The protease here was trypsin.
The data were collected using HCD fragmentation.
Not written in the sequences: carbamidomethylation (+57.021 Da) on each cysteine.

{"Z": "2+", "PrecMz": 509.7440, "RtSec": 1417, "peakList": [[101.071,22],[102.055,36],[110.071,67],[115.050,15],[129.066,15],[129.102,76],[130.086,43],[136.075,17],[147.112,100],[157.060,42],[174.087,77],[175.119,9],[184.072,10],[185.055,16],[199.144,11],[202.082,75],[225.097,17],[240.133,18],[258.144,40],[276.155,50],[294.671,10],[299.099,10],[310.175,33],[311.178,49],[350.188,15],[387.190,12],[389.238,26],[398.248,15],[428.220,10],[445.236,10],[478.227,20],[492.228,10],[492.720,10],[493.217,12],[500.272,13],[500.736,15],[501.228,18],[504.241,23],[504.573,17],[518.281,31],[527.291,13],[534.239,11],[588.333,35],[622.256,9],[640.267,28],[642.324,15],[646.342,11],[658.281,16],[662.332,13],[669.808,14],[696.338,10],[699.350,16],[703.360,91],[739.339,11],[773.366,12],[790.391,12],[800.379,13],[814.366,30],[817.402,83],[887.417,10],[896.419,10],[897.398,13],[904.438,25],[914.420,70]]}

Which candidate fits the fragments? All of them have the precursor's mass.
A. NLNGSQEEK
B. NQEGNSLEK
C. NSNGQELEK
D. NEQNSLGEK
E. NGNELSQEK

The answer is NSNGQELEK, option C. Tally of matched b and y ions: 3 for A, 4 for B, 9 for C, 3 for D and 3 for E.

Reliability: confident, 99%
Interpreted peaks: 101.071 immonium Q, 102.055 immonium E, 129.102 y(1)-H2O, 130.086 y(1)-NH3, 147.112 y(1), 174.087 a(2), 184.072 b(2)-H2O, 185.055 b(2)-NH3, 202.082 b(2), 258.144 y(2)-H2O, 276.155 y(2), 299.099 b(3)-NH3, 389.238 y(3), 500.272 y(4)-H2O, 500.736 parent-H2O 2+, 501.228 parent-NH3 2+, 518.281 y(4), 646.342 y(5), 703.360 y(6), 800.379 y(7)-NH3, 817.402 y(7), 904.438 y(8)